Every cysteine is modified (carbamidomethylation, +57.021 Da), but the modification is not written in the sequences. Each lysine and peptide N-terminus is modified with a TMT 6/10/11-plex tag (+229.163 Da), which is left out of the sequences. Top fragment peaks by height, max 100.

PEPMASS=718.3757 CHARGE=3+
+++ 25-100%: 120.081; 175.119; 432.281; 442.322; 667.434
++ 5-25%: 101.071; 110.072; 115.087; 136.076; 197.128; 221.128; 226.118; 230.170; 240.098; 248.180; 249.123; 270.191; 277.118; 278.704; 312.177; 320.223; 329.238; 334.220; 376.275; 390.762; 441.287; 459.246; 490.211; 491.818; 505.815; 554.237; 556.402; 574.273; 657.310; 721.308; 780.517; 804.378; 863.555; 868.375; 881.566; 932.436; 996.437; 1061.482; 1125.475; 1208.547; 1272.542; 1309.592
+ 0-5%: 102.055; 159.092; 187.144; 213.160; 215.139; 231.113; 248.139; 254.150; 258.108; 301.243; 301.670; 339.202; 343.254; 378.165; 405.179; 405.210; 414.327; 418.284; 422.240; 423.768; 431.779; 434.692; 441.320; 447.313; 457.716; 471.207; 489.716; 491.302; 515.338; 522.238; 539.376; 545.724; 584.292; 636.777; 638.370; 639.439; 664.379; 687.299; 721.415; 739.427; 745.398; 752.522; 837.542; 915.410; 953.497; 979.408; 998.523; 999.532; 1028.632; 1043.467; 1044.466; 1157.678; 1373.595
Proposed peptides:
* VIPQLTFEQFM(ox)DFHR: 0.99
PTMs: oxidation on M11
Calculated monoisotopic mass: 2152.0978 Da
Error: +3.4 ppm
Matched intensity: 73%
Backbone bonds with an ion: 14 of 14
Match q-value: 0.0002
Neutral mass: 2152.105 Da
Residues the ladder does not order: none
Peaks accounted for:
ion	m/z
y1	175.12
y2	312.18
y3	459.25
y4	574.27
y5	721.31
y6	868.38
y6^2	434.69
y7	996.44
y8	1125.48
y9	1272.54
y9^2	636.78
y10	1373.60
y10^2	687.30
b1	329.24
b2	442.32
b3	539.38
b4	667.43
b5	780.52
b6	881.57
b7	1028.63
b8	1157.68
y5-CH4SO	657.31
y6-CH4SO	804.38
y7-CH4SO	932.44
y7-NH3	979.41
y7-H2O^2	489.72
y7-NH3^2	490.21
y8-CH4SO	1061.48
y8-H2O^2	554.24
y9-CH4SO	1208.55
y10-CH4SO	1309.59
b6-H2O	863.56
a1	301.24
a2	414.33
a4	639.44
a5	752.52
internal LT-CO	187.14
internal LT-H2O	197.13
internal LT	215.14
internal TF-CO	221.13
internal PQ	226.12
internal TF-H2O	231.11
internal EQ-H2O	240.10
internal TF	249.12
internal EQ	258.11
internal FE	277.12
internal IPQ	339.20
internal TFE	378.17
internal FEQ	405.18
Imm-Q	101.07
Imm-E	102.06
Imm-H	110.07
Imm-F	120.08
intact tag	230.17

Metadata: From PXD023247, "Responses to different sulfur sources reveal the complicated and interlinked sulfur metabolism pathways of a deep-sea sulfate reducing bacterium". The sample is from Oceanidesulfovibrio marinus. Conditions of this sample: run type: fraction series; strain: CS1; material: cells. Proteolytic enzyme: trypsin. Recorded with HCD fragmentation (instrument: Q Exactive Plus).